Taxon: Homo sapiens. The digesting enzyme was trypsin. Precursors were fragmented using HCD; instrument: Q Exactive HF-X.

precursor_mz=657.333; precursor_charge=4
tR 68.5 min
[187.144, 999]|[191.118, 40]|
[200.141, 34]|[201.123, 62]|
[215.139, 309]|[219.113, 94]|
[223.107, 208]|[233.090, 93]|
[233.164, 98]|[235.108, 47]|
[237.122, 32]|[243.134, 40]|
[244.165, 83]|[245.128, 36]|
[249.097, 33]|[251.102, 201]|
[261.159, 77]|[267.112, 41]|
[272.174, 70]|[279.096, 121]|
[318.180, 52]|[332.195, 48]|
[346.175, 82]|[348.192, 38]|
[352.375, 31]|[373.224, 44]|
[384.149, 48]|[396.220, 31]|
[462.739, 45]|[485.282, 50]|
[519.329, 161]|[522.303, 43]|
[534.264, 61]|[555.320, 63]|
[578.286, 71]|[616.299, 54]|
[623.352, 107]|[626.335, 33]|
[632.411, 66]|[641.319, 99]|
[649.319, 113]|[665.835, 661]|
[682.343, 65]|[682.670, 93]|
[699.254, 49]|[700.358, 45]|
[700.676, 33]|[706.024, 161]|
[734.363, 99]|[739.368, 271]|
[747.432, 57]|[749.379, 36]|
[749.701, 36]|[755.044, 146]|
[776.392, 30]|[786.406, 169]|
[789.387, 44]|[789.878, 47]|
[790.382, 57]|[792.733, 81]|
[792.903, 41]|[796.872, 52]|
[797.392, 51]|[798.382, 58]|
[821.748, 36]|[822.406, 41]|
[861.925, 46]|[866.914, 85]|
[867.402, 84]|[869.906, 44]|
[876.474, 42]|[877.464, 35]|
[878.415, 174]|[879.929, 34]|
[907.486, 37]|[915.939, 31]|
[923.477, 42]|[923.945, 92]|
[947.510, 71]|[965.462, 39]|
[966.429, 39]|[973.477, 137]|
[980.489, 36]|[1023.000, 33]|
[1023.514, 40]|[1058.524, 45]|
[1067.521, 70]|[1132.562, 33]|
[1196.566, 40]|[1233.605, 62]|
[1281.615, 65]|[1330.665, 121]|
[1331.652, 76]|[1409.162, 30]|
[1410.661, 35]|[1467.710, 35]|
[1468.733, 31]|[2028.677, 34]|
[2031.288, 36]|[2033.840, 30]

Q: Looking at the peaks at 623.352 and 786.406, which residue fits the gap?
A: Taking the difference yields 163.054, in agreement with tyrosine (Y), residue mass 163.063.

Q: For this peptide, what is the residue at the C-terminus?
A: Arginine [R].

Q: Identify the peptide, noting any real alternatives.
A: YSLFAVVNHQGTLESGHYTSFIR, secure

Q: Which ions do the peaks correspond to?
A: 522.303 is y4 | 623.352 is y5 | 786.406 is y6 | 923.477 is y7 | 980.489 is y8 | 1067.521 is y9 | 534.264 is y9^2+ | 1196.566 is y10 | 1467.710 is y13 | 734.363 is y13^2+ | 798.382 is y14^2+ | 866.914 is y15^2+ | 578.286 is y15^3+ | 923.945 is y16^2+ | 616.299 is y16^3+ | 973.477 is y17^2+ | 649.319 is y17^3+ | 1023.000 is y18^2+ | 682.343 is y18^3+ | 1058.524 is y19^2+ | 706.024 is y19^3+ | 755.044 is y20^3+ | 792.733 is y21^3+ | 821.748 is y22^3+ | 251.102 is b2 | 789.387 is y14-18^2+ | 789.878 is y14-17^2+ | 233.090 is b2-18 | 346.175 is b3-18 | 876.474 is b8-18 | 223.107 is a2 | 318.180 is internal FAV | 332.195 is internal LFA | 348.192 is internal SLF | 790.382 is y14-17^2+ 13C
Further peaks fit a co-eluting peptide: TLYDFPGNDAEDLPFKK (3+, m/z 657.32): 215.139 is b2 | 519.329 is y4 | 632.411 is y5 | 747.432 is y6 | 947.510 is y8 | 1233.605 is y11 | 1330.665 is y12